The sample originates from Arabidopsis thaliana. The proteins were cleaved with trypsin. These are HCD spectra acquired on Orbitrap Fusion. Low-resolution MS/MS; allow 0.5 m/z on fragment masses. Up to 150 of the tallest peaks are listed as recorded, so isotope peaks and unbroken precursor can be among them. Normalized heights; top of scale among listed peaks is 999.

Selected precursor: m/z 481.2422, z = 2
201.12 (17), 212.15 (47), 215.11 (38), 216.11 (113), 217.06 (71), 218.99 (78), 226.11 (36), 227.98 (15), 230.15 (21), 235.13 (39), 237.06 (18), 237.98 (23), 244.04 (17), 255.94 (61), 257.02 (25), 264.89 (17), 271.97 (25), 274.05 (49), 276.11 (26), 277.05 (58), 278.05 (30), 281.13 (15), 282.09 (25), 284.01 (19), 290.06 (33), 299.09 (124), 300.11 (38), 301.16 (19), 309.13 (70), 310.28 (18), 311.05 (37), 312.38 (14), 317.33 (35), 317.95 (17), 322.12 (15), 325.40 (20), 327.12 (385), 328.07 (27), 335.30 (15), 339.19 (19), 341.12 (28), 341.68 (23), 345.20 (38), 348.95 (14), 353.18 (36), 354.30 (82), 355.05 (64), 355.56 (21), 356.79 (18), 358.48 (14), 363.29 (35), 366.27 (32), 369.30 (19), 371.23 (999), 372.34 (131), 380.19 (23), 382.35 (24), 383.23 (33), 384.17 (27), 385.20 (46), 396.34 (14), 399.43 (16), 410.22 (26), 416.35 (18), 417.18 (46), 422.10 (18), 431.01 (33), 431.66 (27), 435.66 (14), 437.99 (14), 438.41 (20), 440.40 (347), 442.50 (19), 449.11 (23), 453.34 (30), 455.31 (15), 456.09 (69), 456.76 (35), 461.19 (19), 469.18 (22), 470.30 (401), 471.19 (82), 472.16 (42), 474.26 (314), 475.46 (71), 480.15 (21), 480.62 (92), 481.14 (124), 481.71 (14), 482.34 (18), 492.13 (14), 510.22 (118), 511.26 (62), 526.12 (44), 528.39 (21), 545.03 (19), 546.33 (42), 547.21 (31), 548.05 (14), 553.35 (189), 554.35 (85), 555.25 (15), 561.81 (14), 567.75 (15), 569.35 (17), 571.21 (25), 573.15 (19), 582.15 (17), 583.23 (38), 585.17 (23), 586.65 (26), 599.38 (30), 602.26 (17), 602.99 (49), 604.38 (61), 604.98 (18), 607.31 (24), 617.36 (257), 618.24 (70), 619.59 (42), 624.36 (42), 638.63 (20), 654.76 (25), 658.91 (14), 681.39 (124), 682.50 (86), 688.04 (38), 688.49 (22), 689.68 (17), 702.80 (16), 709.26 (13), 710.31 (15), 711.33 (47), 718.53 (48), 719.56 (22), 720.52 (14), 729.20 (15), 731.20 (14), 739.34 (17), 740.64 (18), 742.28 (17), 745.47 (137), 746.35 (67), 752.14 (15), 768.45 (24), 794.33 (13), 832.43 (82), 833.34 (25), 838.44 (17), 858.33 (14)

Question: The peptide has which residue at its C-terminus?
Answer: Arginine (R).

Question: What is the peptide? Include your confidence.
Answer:
#1 ESGAM(ox)VPVR (99%)

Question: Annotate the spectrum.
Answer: b3 at 274.05 | b4-H2O at 327.12 | y3-H2O at 353.18 | y3-NH3 at 354.30 | y3 at 371.23 | y3 13C at 372.34 | y4 at 470.30 | y4 13C at 471.19 | y5 at 617.36 | y5 13C at 618.24 | y7 at 745.47 | y7 13C at 746.35 | y8 at 832.43 | y8 13C at 833.34

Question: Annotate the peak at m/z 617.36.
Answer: The peak at m/z 617.36 is assigned to y5, which represents the last 5 residues (MVPVR), charge 1+.

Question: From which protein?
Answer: S-adenosylmethionine synthase 4 (METK4, Q9LUT2), residues 179 to 187.